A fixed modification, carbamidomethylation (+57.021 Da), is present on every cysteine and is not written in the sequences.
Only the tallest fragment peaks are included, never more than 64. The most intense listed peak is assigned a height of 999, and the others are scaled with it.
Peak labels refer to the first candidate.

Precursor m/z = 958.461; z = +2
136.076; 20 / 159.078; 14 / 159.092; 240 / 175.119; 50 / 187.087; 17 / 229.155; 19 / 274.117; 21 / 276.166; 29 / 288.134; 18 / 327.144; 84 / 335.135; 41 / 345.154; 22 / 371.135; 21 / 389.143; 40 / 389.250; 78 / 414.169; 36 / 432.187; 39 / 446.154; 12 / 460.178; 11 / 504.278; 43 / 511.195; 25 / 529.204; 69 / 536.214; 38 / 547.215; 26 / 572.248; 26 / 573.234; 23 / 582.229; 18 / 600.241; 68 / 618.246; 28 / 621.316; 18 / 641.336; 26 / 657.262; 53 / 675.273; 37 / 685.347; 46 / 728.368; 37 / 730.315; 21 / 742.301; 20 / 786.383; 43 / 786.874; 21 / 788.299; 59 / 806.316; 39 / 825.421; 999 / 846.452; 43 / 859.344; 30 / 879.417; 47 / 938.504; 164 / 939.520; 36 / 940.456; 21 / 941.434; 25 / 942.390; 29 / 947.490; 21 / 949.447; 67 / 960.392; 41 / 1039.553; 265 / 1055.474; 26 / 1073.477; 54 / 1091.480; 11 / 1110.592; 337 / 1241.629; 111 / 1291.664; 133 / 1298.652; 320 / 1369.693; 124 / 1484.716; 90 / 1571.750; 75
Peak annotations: 175.119 [y1], 276.166 [y2], 389.250 [y3], 504.278 [y4], 641.336 [y5], 728.368 [y6], 825.421 [y7], 938.504 [y8], 1039.553 [y9], 1110.592 [y10], 1241.629 [y11], 621.316 [y11^2], 1298.652 [y12], 1369.693 [y13], 685.347 [y13^2], 1484.716 [y14], 1571.750 [y15], 786.383 [y15^2], 879.417 [y16^2], 159.078 [b2], 345.154 [b3], 432.187 [b4], 547.215 [b5], 618.246 [b6], 675.273 [b7], 806.316 [b8], 1091.480 [b11], 327.144 [b3-18], 529.204 [b5-18], 600.241 [b6-18], 657.262 [b7-18], 788.299 [b8-18], 859.344 [b9-18], 960.392 [b10-18], 1073.477 [b11-18], 949.447 [prec-18^2], 274.117 [WS internal], 288.134 [TW internal], 371.135 [WSD-18 internal], 389.143 [WSD internal], 159.092 [immonium W]
Best match: GTWSDAGMATIPSHDITR
Confidence: fairly high
PTMs: none
Calculated mass: 1914.8894 Da
Protein: non-specific serine/threonine protein kinase (PSYICH_LOCUS4557, A0A9P0CR31)
Residues: 5666-5683
Taxon: Psylliodes chrysocephalus
Precursor neutral mass: 1914.907 Da
Residues the ladder does not order: G1-T2

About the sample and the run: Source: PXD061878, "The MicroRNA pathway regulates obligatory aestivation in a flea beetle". Source organism: Psylliodes chrysocephalus. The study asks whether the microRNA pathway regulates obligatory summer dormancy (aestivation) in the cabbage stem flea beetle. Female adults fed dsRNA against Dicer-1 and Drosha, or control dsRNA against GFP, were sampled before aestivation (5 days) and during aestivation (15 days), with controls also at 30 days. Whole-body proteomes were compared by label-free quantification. Sample details: material: whole body, adult females (pool of 4). Proteins were subjected to digestion with trypsin. Precursors were fragmented using HCD; instrument: Q Exactive.